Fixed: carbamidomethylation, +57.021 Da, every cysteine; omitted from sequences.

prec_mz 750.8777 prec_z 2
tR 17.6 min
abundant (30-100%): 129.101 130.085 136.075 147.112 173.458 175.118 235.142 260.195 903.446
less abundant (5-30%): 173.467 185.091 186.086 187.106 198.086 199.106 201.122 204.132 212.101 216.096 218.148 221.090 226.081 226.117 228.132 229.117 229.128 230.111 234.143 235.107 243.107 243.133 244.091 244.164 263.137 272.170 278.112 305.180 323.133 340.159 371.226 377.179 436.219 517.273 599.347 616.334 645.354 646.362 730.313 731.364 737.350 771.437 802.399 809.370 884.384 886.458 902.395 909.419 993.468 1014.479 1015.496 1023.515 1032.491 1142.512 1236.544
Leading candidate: YGLGSHDTAPNQIK (99%)
Mods: none
Elemental formula: C65H101N19O22
Calculated monoisotopic mass: 1499.7369 Da
Precursor error: +2.7 ppm
Share of listed intensity explained: 35%
Neutral mass: 1499.741 Da
Interpreted peaks: 147.112 = y1, 260.195 = y2, 599.347 = y5, 771.437 = y7, 886.458 = y8, 1023.515 = y9, 221.090 = b2, 730.313 = b7, 902.395 = b9, 129.101 = y1-H2O, 130.085 = y1-NH3, 371.226 = y3-NH3, 884.384 = b9-H2O, 228.132 = internal GLG, 340.159 = internal PNQ, 136.075 = immonium Y

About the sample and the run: Digest: trypsin. The instrument in this experiment was Orbitrap Fusion; ions were fragmented by HCD.